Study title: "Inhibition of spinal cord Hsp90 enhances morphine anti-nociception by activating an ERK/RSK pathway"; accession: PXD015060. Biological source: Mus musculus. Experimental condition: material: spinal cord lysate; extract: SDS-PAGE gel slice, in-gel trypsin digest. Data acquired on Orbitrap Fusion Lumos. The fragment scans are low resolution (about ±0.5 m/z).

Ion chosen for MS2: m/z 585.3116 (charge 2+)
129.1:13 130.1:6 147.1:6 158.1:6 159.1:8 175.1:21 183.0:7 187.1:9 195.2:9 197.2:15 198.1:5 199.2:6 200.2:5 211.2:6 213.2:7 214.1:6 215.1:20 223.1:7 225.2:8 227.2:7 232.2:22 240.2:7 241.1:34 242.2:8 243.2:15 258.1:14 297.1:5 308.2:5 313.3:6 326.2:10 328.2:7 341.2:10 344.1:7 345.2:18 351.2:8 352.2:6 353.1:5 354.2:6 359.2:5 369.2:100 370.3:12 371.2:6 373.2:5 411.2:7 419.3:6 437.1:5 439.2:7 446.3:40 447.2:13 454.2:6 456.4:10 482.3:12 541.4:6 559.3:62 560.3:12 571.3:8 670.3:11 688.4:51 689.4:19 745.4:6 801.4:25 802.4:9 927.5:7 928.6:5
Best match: [Gln->pyro-Glu]-QEQLELTLGR
How sure: 0.99
Calculated monoisotopic mass: 1168.6088 Da | Error: -0.1 ppm | Backbone bonds with an ion: 8 of 9 | Protein match: Microtubule-actin cross-linking factor 1, isoforms 1/2/3/4 (Macf1, Q9QXZ0) | Measured neutral mass: 1168.609 Da | Order not fixed by the main ion series: Q1-E2
Peaks accounted for: 158.1 [y1-NH3], 175.1 [y1], 213.2 [a2], 215.1 [y2-NH3], 223.1 [b2-H2O], 232.2 [y2], 241.1 [b2], 328.2 [y3-NH3], 341.2 [a3], 345.2 [y3], 351.2 [b3-H2O], 369.2 [b3], 370.3 [b3 13C], 446.3 [y4], 447.2 [y4 13C], 454.2 [a4], 456.4 [y8-H2O++], 482.3 [b4], 541.4 [y5-H2O], 559.3 [y5], 560.3 [y5 13C], 688.4 [y6], 689.4 [y6 13C], 801.4 [y7], 802.4 [y7 13C]